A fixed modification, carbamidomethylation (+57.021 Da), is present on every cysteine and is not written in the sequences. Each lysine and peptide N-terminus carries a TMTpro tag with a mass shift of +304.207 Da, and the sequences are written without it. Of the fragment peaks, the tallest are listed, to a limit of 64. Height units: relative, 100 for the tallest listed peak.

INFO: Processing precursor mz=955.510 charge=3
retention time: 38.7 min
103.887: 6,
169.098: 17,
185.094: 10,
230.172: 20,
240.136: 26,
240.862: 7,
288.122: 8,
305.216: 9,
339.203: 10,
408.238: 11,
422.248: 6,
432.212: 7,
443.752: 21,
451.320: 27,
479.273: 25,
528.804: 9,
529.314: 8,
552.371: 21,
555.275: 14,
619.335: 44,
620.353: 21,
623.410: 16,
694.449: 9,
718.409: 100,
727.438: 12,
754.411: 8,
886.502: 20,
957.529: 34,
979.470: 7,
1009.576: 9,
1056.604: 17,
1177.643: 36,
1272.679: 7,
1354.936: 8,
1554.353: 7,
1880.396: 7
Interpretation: QADVPAAVTDAAATTPAAEDAATK
How sure: 0.90
Elemental formula: C110[13C]14H204N28[15N]4O44
Calculated monoisotopic mass: 2863.5060 Da
Bond coverage: 11 of 23
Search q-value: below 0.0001
Protein match: Neuromodulin (Gap43, P06837)
Protein positions: 158-181
Precursor neutral mass: 2863.508 Da
Order taken from the database: Q1-D3, P5-A6, T9-D10, A11-T15, P16-D20
Explained peaks: 718.409 = b4, 619.335 = b3, 1177.643 = y9, 957.529 = b7, 451.320 = y1, 240.136 = PAA internal, 552.371 = y2, 886.502 = b6, 169.098 = PA internal, 1056.604 = b8, 623.410 = y3, 339.203 = VPAA internal, 305.216 = cleaved tag, 694.449 = y4, 288.122 = TDA internal, 1272.679 = b10

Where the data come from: Origin (species): Mus musculus. Enzymatic digestion was performed using trypsin. The instrument was Orbitrap Fusion Lumos.